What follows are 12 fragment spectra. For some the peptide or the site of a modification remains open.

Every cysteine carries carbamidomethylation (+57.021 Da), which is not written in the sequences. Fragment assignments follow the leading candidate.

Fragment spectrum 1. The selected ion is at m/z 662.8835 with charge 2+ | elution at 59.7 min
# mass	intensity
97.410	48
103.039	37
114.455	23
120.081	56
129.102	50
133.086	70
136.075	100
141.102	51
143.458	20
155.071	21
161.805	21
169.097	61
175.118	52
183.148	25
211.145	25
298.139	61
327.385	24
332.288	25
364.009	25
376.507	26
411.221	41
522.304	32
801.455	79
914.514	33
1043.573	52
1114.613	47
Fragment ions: [(175.118, "y1"), (183.148, "a2"), (211.145, "b2"), (298.139, "int PAE"), (411.221, "b4"), (522.304, "y9++"), (801.455, "y7"), (1043.573, "y9"), (1114.613, "y10")]
Candidate: IPAELGTLQNLR
Posterior probability: 85%
Also possible: something unlisted (15%)
Mods: none
Calculated monoisotopic mass: 1323.7510 Da
Matched intensity: 37%
Precursor neutral mass: 1323.752 Da

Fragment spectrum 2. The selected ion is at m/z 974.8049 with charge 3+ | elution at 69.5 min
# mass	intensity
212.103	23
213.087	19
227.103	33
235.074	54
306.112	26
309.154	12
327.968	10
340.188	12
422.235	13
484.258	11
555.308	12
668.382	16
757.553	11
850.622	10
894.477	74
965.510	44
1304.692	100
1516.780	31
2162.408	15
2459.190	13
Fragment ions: no ion series assigned
Candidate: no confident match
Precursor neutral mass: 2921.393 Da

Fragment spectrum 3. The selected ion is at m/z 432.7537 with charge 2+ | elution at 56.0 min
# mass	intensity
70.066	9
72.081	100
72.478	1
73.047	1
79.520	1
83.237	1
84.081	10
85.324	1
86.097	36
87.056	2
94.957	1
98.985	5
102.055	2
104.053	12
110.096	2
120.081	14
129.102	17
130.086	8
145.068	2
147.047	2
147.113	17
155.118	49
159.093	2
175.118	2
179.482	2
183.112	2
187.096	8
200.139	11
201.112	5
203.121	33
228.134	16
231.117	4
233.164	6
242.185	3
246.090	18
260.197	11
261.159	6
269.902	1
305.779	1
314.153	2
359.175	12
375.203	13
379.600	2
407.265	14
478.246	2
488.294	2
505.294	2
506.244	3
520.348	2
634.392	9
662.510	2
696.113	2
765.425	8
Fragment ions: [(72.081, "V immonium"), (84.081, "K-NH3 immonium"), (86.097, "L/I immonium"), (104.053, "M immonium"), (120.081, "F immonium"), (129.102, "y1-H2O"), (130.086, "y1-NH3"), (147.113, "y1"), (200.139, "int VQ-CO"), (203.121, "a2"), (228.134, "int VQ"), (231.117, "b2"), (233.164, "int FL-CO"), (242.185, "y2-H2O"), (260.197, "y2"), (261.159, "int FL"), (359.175, "b3"), (375.203, "int QVF"), (407.265, "y3"), (634.392, "y5")]
Candidate: MVQVFLK
Posterior probability: 50%
Also possible: LMNVFLK (20%); something unlisted (30%)
Different peptides fit this precursor.
Precursor neutral mass: 863.493 Da

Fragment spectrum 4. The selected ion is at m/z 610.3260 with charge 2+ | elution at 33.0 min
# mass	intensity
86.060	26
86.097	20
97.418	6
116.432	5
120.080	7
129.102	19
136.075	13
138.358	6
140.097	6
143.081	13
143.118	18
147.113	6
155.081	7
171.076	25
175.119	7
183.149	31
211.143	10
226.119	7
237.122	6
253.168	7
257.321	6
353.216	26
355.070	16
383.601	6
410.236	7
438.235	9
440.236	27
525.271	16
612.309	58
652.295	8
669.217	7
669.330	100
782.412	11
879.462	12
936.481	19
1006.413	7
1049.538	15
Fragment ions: no ion series assigned
Candidate: not identified
Precursor neutral mass: 1218.637 Da

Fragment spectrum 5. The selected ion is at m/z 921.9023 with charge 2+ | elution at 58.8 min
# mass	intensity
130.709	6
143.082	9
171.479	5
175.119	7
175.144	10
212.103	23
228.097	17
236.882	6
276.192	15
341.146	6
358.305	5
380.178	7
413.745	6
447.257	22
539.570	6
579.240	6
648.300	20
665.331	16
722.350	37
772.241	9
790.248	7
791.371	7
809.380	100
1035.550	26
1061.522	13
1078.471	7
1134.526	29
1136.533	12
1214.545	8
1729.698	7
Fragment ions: no ion series assigned
Candidate: unidentified
Precursor neutral mass: 1841.790 Da

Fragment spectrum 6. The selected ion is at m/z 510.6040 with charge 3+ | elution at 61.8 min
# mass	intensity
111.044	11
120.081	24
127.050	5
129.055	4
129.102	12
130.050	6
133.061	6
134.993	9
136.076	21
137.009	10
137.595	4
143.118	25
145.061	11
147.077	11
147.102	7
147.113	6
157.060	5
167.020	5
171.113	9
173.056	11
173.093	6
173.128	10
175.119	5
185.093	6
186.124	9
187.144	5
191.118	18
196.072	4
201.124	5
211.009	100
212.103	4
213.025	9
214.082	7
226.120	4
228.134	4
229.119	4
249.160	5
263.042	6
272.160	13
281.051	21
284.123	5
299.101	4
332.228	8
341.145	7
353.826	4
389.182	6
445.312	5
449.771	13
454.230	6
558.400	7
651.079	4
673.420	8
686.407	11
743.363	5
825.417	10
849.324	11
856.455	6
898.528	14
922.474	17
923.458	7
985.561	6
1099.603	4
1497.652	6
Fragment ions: no ion series assigned
Candidate: unassigned
Precursor neutral mass: 1528.790 Da

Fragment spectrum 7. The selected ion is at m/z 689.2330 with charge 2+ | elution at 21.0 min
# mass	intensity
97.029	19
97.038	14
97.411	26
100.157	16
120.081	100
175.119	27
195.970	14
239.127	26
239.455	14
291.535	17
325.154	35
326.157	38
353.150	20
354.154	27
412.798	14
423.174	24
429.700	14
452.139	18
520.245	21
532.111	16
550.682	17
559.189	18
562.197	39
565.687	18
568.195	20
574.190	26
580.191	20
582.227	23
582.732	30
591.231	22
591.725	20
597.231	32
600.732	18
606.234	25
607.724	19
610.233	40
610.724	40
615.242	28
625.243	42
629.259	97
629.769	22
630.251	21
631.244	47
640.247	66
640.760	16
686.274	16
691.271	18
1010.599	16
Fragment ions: no ion series assigned
Candidate: no confident match
Precursor neutral mass: 1376.451 Da

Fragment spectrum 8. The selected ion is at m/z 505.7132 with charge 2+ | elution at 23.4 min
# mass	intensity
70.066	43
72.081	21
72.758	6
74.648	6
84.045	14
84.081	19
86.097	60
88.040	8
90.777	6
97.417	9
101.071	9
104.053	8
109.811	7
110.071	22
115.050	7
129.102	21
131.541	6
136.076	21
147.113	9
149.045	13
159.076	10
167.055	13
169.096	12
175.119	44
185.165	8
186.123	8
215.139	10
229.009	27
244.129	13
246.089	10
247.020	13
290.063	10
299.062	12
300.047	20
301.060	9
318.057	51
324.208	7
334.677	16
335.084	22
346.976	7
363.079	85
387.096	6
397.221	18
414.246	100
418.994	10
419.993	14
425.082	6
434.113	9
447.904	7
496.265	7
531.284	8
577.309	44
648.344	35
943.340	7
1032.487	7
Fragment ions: no ion series assigned
Candidate: no peptide assigned
Precursor neutral mass: 1009.412 Da

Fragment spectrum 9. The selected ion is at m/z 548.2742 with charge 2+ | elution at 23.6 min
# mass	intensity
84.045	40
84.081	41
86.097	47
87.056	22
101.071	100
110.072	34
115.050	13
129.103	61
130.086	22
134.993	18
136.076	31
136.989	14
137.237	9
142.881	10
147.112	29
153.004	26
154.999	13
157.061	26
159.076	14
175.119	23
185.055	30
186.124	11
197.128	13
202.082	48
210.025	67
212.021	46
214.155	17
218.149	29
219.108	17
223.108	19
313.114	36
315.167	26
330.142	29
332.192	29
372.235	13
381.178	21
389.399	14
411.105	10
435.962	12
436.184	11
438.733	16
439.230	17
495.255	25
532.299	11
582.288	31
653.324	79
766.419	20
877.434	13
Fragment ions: no ion series assigned
Candidate: none found
Precursor neutral mass: 1094.534 Da

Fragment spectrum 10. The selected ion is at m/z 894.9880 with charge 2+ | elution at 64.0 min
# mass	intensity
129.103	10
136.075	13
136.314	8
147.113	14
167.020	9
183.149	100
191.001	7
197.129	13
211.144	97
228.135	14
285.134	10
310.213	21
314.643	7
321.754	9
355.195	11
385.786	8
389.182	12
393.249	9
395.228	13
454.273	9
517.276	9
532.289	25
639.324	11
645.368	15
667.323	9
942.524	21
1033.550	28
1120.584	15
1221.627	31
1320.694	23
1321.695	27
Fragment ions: no ion series assigned
Candidate: none found
Precursor neutral mass: 1787.961 Da

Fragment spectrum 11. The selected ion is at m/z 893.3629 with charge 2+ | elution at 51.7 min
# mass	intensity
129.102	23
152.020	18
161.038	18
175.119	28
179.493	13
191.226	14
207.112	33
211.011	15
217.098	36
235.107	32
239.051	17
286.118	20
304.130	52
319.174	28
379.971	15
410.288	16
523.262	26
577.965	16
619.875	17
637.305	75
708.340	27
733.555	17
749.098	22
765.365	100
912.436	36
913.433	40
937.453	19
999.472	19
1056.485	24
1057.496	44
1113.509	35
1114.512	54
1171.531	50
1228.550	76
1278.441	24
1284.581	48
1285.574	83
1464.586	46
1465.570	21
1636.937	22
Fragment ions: no ion series assigned
Candidate: unknown
Precursor neutral mass: 1784.711 Da

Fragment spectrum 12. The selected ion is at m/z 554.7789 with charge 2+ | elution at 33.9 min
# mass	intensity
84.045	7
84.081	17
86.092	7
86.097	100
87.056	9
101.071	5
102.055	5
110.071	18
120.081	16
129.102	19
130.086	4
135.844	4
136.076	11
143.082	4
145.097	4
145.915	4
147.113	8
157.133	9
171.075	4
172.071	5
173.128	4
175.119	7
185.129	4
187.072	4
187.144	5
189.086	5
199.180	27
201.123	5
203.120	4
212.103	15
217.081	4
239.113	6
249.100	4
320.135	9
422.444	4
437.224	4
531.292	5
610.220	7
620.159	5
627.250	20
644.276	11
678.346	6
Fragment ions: no ion series assigned
Candidate: no confident match
Precursor neutral mass: 1107.543 Da

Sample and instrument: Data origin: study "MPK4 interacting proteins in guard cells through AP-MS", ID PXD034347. Sample from Arabidopsis thaliana. The study identifies proteins that associate with MPK4 in Arabidopsis guard cells by anti-FLAG affinity purification followed by mass spectrometry. A bait-line immunoprecipitate is compared with a wild-type control immunoprecipitate from guard-cell-enriched epidermal peels. Candidate interactors were then tested by yeast two-hybrid. 500 epidermal peels ground in buffer; anti-FLAG bead immunoprecipitation with 3xFLAG peptide elution; SDS-PAGE, in-gel trypsin digestion, ZipTip desalting; nanoLC C18 (180 min gradient) on Q Exactive Plus, DDA top10 HCD. Digestion enzyme: trypsin. Fragmentation was carried out by HCD.